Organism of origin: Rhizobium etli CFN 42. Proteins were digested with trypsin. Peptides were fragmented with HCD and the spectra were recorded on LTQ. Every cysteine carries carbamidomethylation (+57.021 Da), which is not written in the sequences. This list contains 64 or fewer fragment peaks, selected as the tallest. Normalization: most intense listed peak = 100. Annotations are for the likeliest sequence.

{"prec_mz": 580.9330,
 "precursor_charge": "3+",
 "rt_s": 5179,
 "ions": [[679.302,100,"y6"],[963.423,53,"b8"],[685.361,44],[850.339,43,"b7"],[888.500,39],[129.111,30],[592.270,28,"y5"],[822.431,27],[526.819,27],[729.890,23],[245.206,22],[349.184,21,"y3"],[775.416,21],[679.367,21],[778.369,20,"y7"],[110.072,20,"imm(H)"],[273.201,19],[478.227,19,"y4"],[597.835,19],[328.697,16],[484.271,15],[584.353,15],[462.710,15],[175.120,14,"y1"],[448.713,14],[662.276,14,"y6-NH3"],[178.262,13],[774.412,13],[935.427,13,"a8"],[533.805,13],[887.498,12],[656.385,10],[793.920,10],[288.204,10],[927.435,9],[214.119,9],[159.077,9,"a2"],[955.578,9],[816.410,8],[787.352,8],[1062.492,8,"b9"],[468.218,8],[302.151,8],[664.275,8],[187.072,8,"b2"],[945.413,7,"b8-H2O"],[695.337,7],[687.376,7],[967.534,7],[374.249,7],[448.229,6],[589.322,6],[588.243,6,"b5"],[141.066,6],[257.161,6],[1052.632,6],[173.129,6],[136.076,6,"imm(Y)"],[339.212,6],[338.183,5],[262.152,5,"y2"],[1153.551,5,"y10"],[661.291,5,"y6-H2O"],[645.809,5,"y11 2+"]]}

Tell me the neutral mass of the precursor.
1739.777 Da. Working: subtract the proton mass 1.00728 from the m/z, then multiply by 3.

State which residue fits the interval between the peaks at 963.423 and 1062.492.
It works out to 99.069, which fits valine (V) (residue mass 99.068).

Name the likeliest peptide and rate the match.
GETYHFDIVSNESSR
Probability correct: 99%

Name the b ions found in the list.
b2, b5, b7, b8 and b9.

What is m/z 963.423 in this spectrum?
The identity of the m/z 963.423 peak is b8: the first 8 residues (GETYHFDI), charge 1+.

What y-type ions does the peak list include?
y1, y2, y3, y4, y5, y6, y7, y10 and y11.

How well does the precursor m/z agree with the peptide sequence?
The calculated m/z comes out at 580.9323, for an error of +1.2 ppm.